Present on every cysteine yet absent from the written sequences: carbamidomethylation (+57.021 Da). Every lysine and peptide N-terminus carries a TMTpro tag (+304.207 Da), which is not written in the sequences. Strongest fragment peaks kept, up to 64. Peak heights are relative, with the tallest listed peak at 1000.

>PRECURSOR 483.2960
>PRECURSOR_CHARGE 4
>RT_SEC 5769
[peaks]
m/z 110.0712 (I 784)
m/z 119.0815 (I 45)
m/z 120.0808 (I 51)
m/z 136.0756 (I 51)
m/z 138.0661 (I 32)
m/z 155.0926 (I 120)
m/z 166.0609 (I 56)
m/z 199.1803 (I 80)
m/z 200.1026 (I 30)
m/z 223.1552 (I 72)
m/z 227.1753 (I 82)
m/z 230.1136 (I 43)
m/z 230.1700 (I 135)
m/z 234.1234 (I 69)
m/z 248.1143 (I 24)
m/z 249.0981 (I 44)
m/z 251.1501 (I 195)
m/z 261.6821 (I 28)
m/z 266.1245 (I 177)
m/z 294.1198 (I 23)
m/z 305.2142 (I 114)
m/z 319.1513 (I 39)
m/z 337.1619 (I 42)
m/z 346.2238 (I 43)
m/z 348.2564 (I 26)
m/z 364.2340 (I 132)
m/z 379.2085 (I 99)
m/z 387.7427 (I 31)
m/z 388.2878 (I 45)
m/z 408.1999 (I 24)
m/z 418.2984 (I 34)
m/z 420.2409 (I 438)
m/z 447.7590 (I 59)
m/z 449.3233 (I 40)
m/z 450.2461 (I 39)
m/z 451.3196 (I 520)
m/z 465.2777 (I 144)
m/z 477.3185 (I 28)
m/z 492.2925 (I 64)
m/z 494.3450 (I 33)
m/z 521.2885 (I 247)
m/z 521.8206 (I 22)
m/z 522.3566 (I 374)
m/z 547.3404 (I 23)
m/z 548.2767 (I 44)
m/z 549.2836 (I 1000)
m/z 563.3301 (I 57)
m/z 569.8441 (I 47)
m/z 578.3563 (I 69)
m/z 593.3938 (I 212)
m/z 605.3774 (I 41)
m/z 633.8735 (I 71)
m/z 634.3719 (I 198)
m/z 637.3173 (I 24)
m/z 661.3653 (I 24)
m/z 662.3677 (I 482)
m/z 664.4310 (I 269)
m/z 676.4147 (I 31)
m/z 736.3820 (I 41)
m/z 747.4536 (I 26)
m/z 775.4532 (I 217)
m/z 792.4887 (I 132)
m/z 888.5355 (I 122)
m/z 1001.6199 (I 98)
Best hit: DEILLLHQAAAK (0.99)
Intensity explained: 84% | Cleavages seen: 11 of 11 | Protein match: Sarcolemmal membrane-associated protein (SLMAP, Q14BN4) | Species: Homo sapiens | Observed mass: 1929.155 Da | Order not shown by the fragments: none
Assigned peaks: 549.2836 = b2; 110.0712 = immonium H; 451.3196 = y1; 662.3677 = b3; 420.2409 = b1; 522.3566 = y2; 664.4310 = y4; 521.2885 = a2; 775.4532 = b4; 593.3938 = y3; 634.3719 = a3; 251.1501 = internal LH; 266.1245 = internal HQ; 465.2777 = y6++; 364.2340 = internal LLH; 792.4887 = y5; 888.5355 = b5; 305.2142 = tag ion; 379.2085 = internal LHQ; 1001.6199 = b6; 227.1753 = internal IL; 199.1803 = internal IL-CO; 223.1552 = internal LH-CO; 633.8735 = b8++; 578.3563 = y8++; 492.2925 = internal LLHQ; 569.8441 = b7++; 346.2238 = y10++++; 337.1619 = internal HQA; 450.2461 = internal LHQA; 200.1026 = internal QA; 477.3185 = internal LLLH; 261.6821 = y2++; 747.4536 = y11-NH3++; 408.1999 = internal HQAA; 521.8206 = y7++

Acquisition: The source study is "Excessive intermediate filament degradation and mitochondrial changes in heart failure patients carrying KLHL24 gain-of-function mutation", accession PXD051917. Sample organism: Homo sapiens. Proteins were digested with trypsin. Precursors were fragmented using HCD; instrument: Orbitrap Exploris 480.